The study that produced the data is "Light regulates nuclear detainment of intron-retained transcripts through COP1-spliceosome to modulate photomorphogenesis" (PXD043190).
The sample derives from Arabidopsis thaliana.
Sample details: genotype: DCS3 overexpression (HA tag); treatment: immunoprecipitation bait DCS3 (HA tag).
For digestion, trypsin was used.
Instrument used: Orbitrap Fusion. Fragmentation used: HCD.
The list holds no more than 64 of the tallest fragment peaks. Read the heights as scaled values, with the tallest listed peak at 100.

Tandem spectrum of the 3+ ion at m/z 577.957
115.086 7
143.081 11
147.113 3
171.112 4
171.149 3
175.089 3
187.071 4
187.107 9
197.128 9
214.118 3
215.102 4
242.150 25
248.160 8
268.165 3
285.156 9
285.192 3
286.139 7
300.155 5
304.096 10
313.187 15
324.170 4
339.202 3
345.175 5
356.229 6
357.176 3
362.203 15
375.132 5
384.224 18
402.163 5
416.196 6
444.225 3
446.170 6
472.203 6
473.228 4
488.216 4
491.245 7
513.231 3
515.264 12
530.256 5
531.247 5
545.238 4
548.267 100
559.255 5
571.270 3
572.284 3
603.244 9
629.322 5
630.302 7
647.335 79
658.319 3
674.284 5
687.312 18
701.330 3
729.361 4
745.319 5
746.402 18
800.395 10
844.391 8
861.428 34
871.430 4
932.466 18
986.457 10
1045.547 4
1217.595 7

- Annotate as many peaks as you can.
  - 147.113: y1 +K
- 248.160: y2 +T
- 362.203: y3 +N
- 491.245: y4 +E
- 548.267: y5 +G
- 647.335: y6 +V
- 324.170: y6^2+
- 746.402: y7 +V
- 861.428: y8 +D
- 932.466: y9 +A
- 1045.547: y10 +L
- 1217.595: y12 +GD
- 143.081: b2 +AA
- 242.150: b3 +V
- 313.187: b4 +A
- 384.224: b5 +A
- 515.264: b6 +M
- 572.284: b7 +G
- 687.312: b8 +D
- 800.395: b9 +L
- 871.430: b10 +A
- 986.457: b11 +D
- 345.175: y3-NH3
- 530.256: y5-H2O
- 629.322: y6-H2O
- 630.302: y6-NH3
- 701.330: y14-H2O^2+
- 115.086: a2
- 285.192: a4
- 356.229: a5
- 171.112: internal AV
- 187.071: internal AD
- 187.107: internal DV-CO
- 215.102: internal DV
- 286.139: internal GDL
- 300.155: internal DLA
- 304.096: internal MGD
- 357.176: internal GDLA
- 375.132: internal AMGD
- 402.163: internal GENT

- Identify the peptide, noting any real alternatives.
  1. AAVAAMGDLADVVGENTK [secure]

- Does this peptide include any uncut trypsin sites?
  No missed sites.

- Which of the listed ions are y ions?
  y1, y2, y3, y4, y5, y6, y7, y8, y9, y10 and y12.

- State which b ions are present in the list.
  b2, b3, b4, b5, b6, b7, b8, b9, b10 and b11.

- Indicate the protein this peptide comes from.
  Importin N-terminal domain-containing protein (AXX17_At3g08530, A0A178VBV4), residues 814 to 831 (not unique: other genes encoding it, 9).